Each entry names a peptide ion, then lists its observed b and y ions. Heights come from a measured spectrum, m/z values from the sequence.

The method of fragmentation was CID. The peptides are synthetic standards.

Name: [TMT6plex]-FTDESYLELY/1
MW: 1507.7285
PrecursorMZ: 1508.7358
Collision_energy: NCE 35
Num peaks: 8
478.286 1 b2
593.313 18 b3
722.356 10 b4
809.388 12 b5
972.451 28 b6
1085.535 39 b7
1214.578 100 b8
1327.662 79 b9

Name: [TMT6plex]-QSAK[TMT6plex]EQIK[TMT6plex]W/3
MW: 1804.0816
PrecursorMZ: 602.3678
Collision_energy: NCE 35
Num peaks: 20
358.229 29 b1
437.282 24 b4^2
445.261 13 b2
501.803 80 b5^2
516.298 11 b3
562.355 44 y2
565.832 51 b6^2
622.374 29 b7^2
645.403 24 y6^2
675.439 22 y3
680.921 20 y7^2
724.437 100 y8^2
801.003 4 b8^2
803.498 31 y4
873.556 2 b4
932.540 13 y5
1002.598 4 b5
1130.657 4 b6
1243.741 5 b7
1289.798 4 y6

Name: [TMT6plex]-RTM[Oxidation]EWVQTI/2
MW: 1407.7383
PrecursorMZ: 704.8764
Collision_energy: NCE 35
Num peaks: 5
524.776 20 b6^2
588.805 100 b7^2
639.329 50 b8^2
1048.545 30 b6
1176.603 10 b7

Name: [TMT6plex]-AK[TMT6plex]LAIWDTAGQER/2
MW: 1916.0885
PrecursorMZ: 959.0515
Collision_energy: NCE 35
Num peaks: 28
301.207 1 b1
489.242 4 y4
560.279 3 y5
573.781 2 y10^2
628.892 8 b7^2
630.323 3 y11^2
658.465 15 b2
661.326 100 y6
679.416 3 b8^2
714.934 4 b9^2
743.445 7 b10^2
771.549 14 b3
776.353 8 y7
807.474 9 b11^2
808.952 11 y12^2
842.586 29 b4
871.996 11 b12^2
1075.517 9 y9
1141.750 12 b6
1146.554 14 y10
1256.777 96 b7
1259.638 9 y11
1357.824 4 b8
1428.861 5 b9
1485.883 2 b10
1613.942 2 b11
1616.896 3 y12
1742.984 11 b12

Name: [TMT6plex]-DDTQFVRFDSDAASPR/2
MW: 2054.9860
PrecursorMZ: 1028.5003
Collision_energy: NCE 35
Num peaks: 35
345.197 3 b1
359.204 2 y3
460.224 8 b2
483.220 4 y9^2
501.278 74 y5
561.272 2 b3
616.305 2 y6
677.335 4 b9^2
689.330 2 b4
703.337 45 y7
748.368 1 y13^2
778.365 7 b11^2
798.892 100 y14^2
813.883 2 b12^2
818.364 5 y8
836.399 3 b5
849.402 3 b13^2
856.405 97 y15^2
892.918 5 b14^2
935.467 4 b6
941.444 8 b15^2
965.432 7 y9
1091.568 3 b7
1121.533 1 y10
1238.637 3 b8
1353.664 46 b9
1440.696 3 b10
1495.729 1 y13
1555.723 53 b11
1596.776 4 y14
1626.760 1 b12
1697.797 2 b13
1711.803 2 y15
1784.829 1 b14
1881.882 1 b15

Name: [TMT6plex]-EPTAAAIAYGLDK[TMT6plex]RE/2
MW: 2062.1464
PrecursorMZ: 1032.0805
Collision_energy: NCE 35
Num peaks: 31
359.213 18 b1
456.266 2 b2
557.313 5 b3
628.350 11 b4
647.372 1 y9^2
661.419 100 y3
699.387 19 b5
718.409 2 y11^2
753.927 2 y12^2
770.425 28 b6
776.446 5 y4
852.978 63 y14^2
880.503 3 b13^2
883.509 24 b7
889.530 3 y5
946.552 15 y6
954.546 31 b8
958.554 32 b14^2
1109.615 13 y7
1117.609 11 b9
1174.631 4 b10
1180.652 24 y8
1287.715 5 b11
1293.736 12 y9
1364.774 11 y10
1402.742 61 b12
1435.811 9 y11
1506.848 4 y12
1607.895 2 y13
1704.948 34 y14
1760.000 1 b13

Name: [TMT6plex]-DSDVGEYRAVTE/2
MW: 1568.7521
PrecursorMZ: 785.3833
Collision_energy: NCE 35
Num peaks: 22
249.108 2 y2
345.197 15 b1
432.229 6 b2
547.256 100 b3
569.772 1 y10^2
575.315 4 y5
576.280 23 b8^2
611.799 11 b9^2
613.288 1 y11^2
646.325 15 b4
661.333 15 b10^2
703.346 25 b5
711.857 23 b11^2
738.378 70 y6
832.389 68 b6
867.421 2 y7
924.442 16 y8
995.452 8 b7
1023.511 88 y9
1138.537 4 y10
1225.570 21 y11
1321.659 1 b10

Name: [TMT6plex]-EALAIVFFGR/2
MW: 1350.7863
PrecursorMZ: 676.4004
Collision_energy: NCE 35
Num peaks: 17
232.140 2 y2
359.213 45 b1
379.209 6 y3
430.250 42 b2
526.277 22 y4
543.334 50 b3
614.371 78 b4
625.346 32 y5
727.455 97 b5
738.430 33 y6
809.467 69 y7
826.524 100 b6
922.551 53 y8
973.592 51 b7
993.588 85 y9
1120.660 12 b8
1177.682 14 b9

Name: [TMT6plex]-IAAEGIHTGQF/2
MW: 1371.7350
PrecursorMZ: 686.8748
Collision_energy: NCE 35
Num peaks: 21
294.145 3 y2
343.254 4 b1
414.291 4 b2
452.214 8 y4
461.271 32 b7^2
485.328 4 b3
511.795 40 b8^2
540.306 17 b9^2
589.273 24 y5
604.335 100 b10^2
614.371 15 b4
671.393 16 b5
702.357 1 y6
759.378 8 y7
784.477 54 b6
888.421 2 y8
921.536 33 b7
959.458 2 y9
1022.583 3 b8
1030.495 6 y10
1079.605 3 b9

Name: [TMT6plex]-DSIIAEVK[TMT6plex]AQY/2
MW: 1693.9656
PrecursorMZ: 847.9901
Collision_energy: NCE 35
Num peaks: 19
345.197 19 b1
432.229 20 b2
545.313 34 b3
657.905 69 b8^2
658.397 42 b4
693.424 36 b9^2
729.434 25 b5
738.435 25 y4
757.453 100 b10^2
837.503 21 y5
858.477 29 b6
957.545 20 b7
966.546 23 y6
1037.583 50 y7
1150.667 44 y8
1263.751 8 y9
1314.803 3 b8
1350.783 23 y10
1385.840 3 b9

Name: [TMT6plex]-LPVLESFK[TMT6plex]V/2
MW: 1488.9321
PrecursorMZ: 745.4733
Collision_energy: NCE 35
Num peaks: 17
343.254 41 b1
440.307 1 b2
475.344 6 y2
476.289 1 y6^2
539.375 5 b3
574.350 5 y8^2
622.413 5 y3
652.460 6 b4
686.934 20 b8^2
709.445 17 y4
781.502 9 b5
838.487 11 y5
868.534 3 b6
951.571 11 y6
1015.603 2 b7
1050.640 2 y7
1147.692 100 y8

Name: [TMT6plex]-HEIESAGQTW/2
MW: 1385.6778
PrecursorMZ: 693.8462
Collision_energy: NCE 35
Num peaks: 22
205.097 1 y1
306.145 19 y2
367.229 2 b1
413.219 2 b5^2
434.203 1 y3
448.737 3 b6^2
477.248 7 b7^2
491.225 2 y4
496.272 4 b2
541.277 41 b8^2
562.262 3 y5
591.801 100 b9^2
609.356 9 b3
649.294 6 y6
738.398 17 b4
778.337 3 y7
825.430 10 b5
891.421 1 y8
896.468 22 b6
953.489 11 b7
1081.548 38 b8
1182.595 2 b9

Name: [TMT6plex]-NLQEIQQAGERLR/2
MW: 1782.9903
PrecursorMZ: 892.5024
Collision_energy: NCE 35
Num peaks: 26
288.203 14 y2
344.213 25 b1
444.304 18 y3
457.297 18 b2
585.356 39 b3
630.368 7 y5
664.357 4 y11^2
701.405 11 y6
714.398 100 b4
720.900 21 y12^2
748.905 46 b11^2
805.447 68 b12^2
827.482 54 b5
829.464 18 y7
955.541 39 b6
957.522 14 y8
1070.607 39 y9
1083.600 29 b7
1154.637 29 b8
1199.649 7 y10
1211.658 11 b9
1327.708 7 y11
1340.701 39 b10
1440.792 7 y12
1496.802 11 b11
1609.886 29 b12